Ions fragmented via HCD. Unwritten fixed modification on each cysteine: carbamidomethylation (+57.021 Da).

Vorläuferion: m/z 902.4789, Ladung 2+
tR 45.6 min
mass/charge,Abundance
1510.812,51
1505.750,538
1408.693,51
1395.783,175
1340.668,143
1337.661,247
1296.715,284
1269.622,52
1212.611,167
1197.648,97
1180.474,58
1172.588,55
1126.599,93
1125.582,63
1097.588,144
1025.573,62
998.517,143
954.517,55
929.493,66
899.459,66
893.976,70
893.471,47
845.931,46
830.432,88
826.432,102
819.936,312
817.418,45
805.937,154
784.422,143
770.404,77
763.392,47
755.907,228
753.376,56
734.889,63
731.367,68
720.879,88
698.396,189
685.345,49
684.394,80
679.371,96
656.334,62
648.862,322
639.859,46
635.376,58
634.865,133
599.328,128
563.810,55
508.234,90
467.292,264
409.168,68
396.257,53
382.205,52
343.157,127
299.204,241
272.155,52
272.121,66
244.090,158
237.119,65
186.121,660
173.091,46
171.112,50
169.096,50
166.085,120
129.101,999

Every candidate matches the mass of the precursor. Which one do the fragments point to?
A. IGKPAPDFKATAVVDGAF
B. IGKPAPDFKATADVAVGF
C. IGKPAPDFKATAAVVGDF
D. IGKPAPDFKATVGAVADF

Answer: A

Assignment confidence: 0.90
Fragment matches: y(1) 166.085, y(2) 237.119, y(4) 409.168, y(5) 508.234, y(11) 1125.582, y(13) 1337.661, y(14) 1408.693, y(15) 1505.750, y(15)++ 753.376, y(16)++ 817.418, y(17)++ 845.931, b(2) 171.112, b(3) 299.204, b(4) 396.257, b(5) 467.292, b(7) 679.371, b(8) 826.432, b(10) 1025.573, b(11)++ 563.810, b(12) 1197.648, b(12)++ 599.328, b(13) 1296.715, b(13)++ 648.862, b(14) 1395.783, b(14)++ 698.396, b(15) 1510.812, b(15)++ 755.907, b(16)++ 784.422, b(17)++ 819.936, b(13)-H2O++ 639.859, parent-H2O++ 893.471, PA internal 169.096, AT internal 173.091, GK internal 186.121, DGA internal 244.090, VDG internal 272.121, TAV internal 272.155, VDGA internal 343.157, PAPDFK internal 656.334, parent-H2O++ isotope 893.976